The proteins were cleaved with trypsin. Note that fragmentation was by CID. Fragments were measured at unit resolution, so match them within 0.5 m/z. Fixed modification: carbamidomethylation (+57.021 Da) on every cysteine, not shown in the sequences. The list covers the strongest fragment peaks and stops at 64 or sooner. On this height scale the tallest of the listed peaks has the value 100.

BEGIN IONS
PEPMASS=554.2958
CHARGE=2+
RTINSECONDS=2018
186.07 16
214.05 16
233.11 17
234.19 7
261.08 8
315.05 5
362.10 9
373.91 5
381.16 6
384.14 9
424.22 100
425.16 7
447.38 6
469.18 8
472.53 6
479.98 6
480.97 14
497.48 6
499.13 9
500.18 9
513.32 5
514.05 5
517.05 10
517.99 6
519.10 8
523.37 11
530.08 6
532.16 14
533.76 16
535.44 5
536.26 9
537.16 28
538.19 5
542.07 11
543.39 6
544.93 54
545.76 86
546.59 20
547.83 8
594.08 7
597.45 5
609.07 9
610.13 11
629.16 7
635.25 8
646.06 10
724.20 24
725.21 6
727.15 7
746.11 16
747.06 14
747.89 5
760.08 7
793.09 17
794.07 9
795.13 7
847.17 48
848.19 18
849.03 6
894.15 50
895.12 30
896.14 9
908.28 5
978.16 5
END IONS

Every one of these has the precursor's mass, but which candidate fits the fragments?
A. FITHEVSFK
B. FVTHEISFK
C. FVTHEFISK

The answer is A, FITHEVSFK.

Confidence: 95%
Marked peaks: 381.16 y3, 373.91 y6 2+, 847.17 y7, 424.22 y7 2+, 480.97 y8 2+, 261.08 b2, 362.10 b3, 499.13 b4, 233.11 a2, 545.76 parent-H2O 2+, 848.19 y7 13C